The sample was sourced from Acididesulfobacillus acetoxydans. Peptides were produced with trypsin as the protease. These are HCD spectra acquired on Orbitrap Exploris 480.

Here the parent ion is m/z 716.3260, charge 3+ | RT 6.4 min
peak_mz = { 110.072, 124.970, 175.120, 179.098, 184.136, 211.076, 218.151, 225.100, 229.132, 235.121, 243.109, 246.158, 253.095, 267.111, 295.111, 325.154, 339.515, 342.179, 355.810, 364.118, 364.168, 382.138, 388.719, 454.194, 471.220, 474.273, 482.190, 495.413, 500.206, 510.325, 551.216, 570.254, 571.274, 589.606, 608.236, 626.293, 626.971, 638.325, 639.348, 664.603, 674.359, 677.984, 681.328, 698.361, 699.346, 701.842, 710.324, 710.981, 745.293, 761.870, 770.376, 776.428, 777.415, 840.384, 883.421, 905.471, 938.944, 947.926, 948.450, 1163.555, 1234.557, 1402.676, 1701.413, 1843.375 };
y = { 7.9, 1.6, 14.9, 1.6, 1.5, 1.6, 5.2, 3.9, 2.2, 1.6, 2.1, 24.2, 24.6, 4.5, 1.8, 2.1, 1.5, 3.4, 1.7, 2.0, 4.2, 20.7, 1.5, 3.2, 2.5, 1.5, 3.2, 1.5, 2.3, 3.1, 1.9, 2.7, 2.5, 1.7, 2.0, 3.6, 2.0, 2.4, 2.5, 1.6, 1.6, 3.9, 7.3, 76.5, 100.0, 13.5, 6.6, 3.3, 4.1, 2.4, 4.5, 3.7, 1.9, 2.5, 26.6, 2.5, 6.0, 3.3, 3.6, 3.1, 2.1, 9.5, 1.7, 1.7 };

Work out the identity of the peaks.
  883.421 y15^2
  253.095 b2
  382.138 b3
  175.120 y1
  701.842 y12^2
  1402.676 y12
  110.072 imm(H)
  710.324 p-18^3
  938.944 y16-18^2
  770.376 y13^2
  745.293 b6
  225.100 a2
  677.984 y17^3
  776.428 y6
  947.926 y16^2
  510.325 y4
  1163.555 y9
  639.348 y5
  905.471 y7
  761.870 y13-17^2
  608.236 b5
  388.719 y6^2

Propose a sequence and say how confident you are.
DHEPEHPAAEEEHEHVVR, near certain